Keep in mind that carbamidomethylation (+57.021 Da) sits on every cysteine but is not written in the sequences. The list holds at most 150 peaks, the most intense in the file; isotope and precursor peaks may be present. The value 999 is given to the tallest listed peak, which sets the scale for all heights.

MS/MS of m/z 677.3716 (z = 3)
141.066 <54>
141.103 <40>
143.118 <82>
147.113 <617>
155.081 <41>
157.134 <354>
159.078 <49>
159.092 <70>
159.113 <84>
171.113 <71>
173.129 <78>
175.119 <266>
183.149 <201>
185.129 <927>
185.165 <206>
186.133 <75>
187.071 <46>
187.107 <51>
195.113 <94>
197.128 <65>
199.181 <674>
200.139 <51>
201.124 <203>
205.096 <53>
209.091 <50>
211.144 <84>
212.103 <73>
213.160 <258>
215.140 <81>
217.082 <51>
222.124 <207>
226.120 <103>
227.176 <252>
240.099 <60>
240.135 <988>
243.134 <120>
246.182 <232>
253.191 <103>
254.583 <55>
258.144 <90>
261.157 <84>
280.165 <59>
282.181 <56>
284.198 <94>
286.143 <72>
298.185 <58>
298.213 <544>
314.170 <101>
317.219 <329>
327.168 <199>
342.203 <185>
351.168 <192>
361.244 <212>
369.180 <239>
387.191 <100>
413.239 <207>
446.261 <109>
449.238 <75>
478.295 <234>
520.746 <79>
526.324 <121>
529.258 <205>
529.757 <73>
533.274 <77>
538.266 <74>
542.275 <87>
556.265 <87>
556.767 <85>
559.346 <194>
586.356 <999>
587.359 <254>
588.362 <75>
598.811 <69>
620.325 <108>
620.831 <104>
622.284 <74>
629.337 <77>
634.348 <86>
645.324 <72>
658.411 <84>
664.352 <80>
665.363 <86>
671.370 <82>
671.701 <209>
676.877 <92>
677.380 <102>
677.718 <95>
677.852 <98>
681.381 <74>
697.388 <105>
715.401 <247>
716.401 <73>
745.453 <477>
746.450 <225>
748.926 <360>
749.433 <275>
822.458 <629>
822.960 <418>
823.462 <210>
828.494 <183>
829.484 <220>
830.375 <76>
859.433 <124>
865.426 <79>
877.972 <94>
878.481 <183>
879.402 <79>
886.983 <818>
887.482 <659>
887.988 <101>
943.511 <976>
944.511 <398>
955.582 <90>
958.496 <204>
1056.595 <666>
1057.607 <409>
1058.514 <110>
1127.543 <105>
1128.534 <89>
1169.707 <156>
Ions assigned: b2-H2O 240.14; y16^2 886.98; y16^2 iso1 887.48; y15^2 822.46; y1 147.11; y7 745.45; y15^2 iso1 822.96; y14^2 748.93; y3 317.22; y14^2 iso1 749.43; b3-H2O 369.18; y9^2 478.30; y2 246.18; y7 iso1 746.45; y15^2 iso2 823.46; p-NH3^3 671.70; internal VLEA 413.24; b9-H2O^2 529.26; y5 559.35; internal VLE 342.20; y16-H2O^2 iso1 878.48; y4 446.26; y16^2 iso2 887.99; internal LEA 314.17; b3 387.19; y16-H2O^2 877.97; b2 258.14; y9 955.58; y3^2 159.11; y6 658.41; p-H2O^3 671.37; b9^2 538.27; b9-H2O^2 iso1 529.76
Ranked matches:
1) EKEFGDRVNPLSVLEAVK (very high, 99%)
Modified residues: none
Molecular formula: C90H148N24O29
Calculated monoisotopic mass: 2029.0844 Da
Matched intensity: 39%
Cleavages seen: 11 of 17
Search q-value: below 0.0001
From protein: Peroxiredoxin-like 2A (Prxl2a, Q9CYH2)
Location: 189-206
Order not fixed by the main ion series: E1-K2, G5-N9, P10-L11
Looks chimeric with: IAILDIEPQTLK, charge 2, m/z 677.40; its peaks: b2 185.13; b3 298.21; y3 361.24; b5 526.32; y5 586.36; y6 715.40; y8 943.51; y9 1056.60

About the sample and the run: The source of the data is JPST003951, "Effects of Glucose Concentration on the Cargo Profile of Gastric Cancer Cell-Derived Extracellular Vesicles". Origin (species): Mus musculus. Digestion enzyme: trypsin. Analysis was carried out on Q Exactive.